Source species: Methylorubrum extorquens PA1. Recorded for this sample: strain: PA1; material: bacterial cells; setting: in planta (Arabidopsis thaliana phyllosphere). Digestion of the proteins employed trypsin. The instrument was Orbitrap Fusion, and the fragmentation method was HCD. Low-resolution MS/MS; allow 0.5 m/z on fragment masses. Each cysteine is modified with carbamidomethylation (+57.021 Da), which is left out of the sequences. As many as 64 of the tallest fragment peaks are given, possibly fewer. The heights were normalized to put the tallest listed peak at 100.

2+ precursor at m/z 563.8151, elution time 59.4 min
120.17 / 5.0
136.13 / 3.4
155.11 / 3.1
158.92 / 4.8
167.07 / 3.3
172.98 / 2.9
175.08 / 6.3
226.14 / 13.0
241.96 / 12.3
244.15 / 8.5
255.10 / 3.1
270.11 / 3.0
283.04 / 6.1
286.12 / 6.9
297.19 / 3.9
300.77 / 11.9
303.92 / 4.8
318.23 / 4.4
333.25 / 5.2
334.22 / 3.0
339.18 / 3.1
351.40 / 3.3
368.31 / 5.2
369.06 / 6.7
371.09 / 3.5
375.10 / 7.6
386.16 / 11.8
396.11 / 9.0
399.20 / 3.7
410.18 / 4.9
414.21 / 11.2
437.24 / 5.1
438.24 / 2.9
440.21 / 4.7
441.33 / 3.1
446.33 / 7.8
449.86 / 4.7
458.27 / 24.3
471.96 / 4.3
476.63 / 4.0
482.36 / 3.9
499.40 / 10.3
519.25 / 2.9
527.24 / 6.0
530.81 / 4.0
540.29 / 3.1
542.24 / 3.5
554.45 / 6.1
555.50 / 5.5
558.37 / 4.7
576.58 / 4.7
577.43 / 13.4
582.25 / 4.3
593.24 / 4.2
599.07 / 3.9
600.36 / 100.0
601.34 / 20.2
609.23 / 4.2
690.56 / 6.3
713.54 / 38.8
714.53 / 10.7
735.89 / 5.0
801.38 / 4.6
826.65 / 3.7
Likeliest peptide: GDAGLLPGLASR [confident]
Precursor mass error: +1.3 ppm; Explained intensity: 54%; Cleavages seen: 7 of 11; Protein: Glycogen debranching enzyme (glgX, A0A1S1P9I3); Protein positions: 432-443; Protein's organism: Methylorubrum extorquens; Stretches of unproven order: G1-D2, G4-L5, P7-G8, A10-S11
Assignments:
* 155.11 = b(2)-H2O
* 172.98 = b(2)
* 175.08 = y(1)
* 226.14 = b(3)-H2O
* 244.15 = b(3)
* 283.04 = b(4)-H2O
* 300.77 = y(6)^2
* 333.25 = y(3)
* 386.16 = a(5)
* 396.11 = b(5)-H2O
* 414.21 = b(5)
* 446.33 = y(4)
* 499.40 = a(6)
* 527.24 = b(6)
* 600.36 = y(6)
* 601.34 = y(6) M+1
* 713.54 = y(7)
* 714.53 = y(7) M+1